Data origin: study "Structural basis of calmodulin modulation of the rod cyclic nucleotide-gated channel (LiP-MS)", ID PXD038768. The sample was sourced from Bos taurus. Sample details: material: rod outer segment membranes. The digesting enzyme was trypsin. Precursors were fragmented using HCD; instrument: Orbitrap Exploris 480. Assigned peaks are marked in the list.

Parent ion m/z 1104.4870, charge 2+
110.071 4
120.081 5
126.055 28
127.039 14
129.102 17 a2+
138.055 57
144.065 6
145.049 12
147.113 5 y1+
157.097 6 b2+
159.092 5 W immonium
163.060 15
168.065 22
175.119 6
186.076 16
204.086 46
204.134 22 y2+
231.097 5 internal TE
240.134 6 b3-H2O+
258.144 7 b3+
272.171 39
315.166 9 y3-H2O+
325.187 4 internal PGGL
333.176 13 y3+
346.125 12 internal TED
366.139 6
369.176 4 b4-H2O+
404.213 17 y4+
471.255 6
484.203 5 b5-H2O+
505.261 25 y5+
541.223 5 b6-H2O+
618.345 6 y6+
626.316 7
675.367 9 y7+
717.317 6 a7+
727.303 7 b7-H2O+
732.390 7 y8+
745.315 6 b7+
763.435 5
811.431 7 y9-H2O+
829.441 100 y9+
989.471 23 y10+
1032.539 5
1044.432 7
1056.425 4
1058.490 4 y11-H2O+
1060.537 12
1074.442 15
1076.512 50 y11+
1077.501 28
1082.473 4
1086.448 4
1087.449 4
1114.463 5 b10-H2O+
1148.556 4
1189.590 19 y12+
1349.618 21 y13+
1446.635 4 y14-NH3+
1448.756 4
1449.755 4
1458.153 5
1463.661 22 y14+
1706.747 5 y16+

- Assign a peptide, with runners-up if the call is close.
  GVTEDGWNC[+57.0215]ISC[+57.0215]PGGLTAEGK
Reliability: near certain, 99%

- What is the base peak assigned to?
  The signal at m/z 829.441 corresponds to y9+, namely the last 9 residues (PGGLTAEGK), charge 1+.

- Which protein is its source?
  Transmembrane protein 67 (TMEM67, F1MGL5), residues 107 to 127.

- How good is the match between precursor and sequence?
  The calculated value is m/z 1104.4884, and the resulting error is -1.3 ppm.

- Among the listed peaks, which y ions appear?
  y1, y2, y3, y4, y5, y6, y7, y8, y9, y10, y11, y12, y13, y14 and y16.